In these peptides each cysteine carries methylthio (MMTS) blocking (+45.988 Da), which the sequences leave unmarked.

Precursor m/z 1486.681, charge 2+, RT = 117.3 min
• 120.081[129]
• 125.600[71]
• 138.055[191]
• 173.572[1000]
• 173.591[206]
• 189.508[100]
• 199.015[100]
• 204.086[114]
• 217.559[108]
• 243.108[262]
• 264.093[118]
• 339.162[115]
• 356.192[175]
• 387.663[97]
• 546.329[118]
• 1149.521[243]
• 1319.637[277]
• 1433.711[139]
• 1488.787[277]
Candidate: NQISPFISQMCNMLGLGDMNADQLASK [60%]
Labelled peaks: 120.081 = immonium F, 243.108 = b2, 339.162 = b3-NH3, 356.192 = b3, 546.329 = y5, 1149.521 = y11, 1319.637 = y13

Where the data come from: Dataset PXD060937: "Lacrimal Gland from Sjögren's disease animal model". organism=Mus musculus. Sample conditions: material: lacrimal gland; strain: NOR/LtJ (NOD-derived); health: Sjögren's disease model (dry eye); time: 38 weeks of age; extract: urea lysate, S-Trap tryptic digest. The proteins were cleaved with trypsin. Data were collected with HCD fragmentation on Orbitrap Fusion ETD.